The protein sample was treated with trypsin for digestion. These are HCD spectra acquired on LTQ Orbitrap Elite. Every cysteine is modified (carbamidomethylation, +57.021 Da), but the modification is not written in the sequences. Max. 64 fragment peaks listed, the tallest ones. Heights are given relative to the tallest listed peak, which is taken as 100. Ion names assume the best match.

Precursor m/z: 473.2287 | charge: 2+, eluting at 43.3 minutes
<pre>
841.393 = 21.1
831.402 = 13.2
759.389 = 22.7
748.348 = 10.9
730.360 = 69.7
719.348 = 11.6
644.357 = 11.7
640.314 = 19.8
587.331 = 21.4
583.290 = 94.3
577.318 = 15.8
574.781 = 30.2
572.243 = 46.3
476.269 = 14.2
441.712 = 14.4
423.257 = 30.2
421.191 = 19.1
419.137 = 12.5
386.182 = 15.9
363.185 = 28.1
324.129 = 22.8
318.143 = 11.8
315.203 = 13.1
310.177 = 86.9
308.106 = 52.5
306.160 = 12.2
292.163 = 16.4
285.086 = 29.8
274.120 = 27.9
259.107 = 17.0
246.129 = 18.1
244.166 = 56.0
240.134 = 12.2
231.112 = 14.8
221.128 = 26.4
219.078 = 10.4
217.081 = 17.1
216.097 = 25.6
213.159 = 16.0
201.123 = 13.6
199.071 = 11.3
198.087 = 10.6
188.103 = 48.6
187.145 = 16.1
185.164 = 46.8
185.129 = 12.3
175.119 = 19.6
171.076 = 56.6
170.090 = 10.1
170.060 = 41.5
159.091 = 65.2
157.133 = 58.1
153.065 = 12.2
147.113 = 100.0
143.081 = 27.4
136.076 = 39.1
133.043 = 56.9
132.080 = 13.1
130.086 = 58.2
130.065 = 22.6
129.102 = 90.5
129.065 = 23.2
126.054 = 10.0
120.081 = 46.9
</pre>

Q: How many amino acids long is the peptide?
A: Its length is 7 residues.

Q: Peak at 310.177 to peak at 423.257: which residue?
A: A gap of 113.080 fits leucine or isoleucine (L/I), residue mass 113.084.

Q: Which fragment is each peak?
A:
147.11 → y1
310.18 → y2
423.26 → y3
583.29 → y4
730.36 → y5
831.40 → y6
216.10 → b2
129.10 → y1-H2O
130.09 → y1-NH3
292.16 → y2-H2O
198.09 → b2-H2O
199.07 → b2-NH3
188.10 → a2
421.19 → int FCI
120.08 → F immonium
133.04 → C(cam) immonium
136.08 → Y immonium

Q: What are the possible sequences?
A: NTFCIYK [firm]